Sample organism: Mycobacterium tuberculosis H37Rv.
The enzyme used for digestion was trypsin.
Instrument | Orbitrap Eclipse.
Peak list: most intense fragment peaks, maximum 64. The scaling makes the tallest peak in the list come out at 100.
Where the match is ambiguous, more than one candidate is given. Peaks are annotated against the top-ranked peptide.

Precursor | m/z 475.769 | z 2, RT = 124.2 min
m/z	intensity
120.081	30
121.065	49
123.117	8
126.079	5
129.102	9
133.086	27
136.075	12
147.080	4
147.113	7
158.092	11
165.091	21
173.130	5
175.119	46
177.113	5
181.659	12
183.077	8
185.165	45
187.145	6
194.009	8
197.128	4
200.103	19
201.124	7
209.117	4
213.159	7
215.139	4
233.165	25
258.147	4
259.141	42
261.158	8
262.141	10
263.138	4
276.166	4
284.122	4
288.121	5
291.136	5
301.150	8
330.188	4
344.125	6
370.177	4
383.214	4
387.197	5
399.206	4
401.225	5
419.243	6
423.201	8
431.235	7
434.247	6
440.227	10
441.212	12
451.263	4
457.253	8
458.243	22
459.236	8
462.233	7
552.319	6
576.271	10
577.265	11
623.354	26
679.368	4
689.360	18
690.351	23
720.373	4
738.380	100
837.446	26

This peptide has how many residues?
Residue count: 8.

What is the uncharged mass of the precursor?
A neutral mass of 949.523 Da follows from (m/z − 1.00728) × 2.

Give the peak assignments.
136.08 -> immonium Y, 158.09 -> y1-NH3, 175.12 -> y1, 185.17 -> a2, 213.16 -> b2, 288.12 -> internal DAT, 434.25 -> y3-NH3, 451.26 -> y3, 552.32 -> y4, 623.35 -> y5, 720.37 -> y6-H2O, 738.38 -> y6, 837.45 -> y7

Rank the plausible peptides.
1) IVDATYLR - secure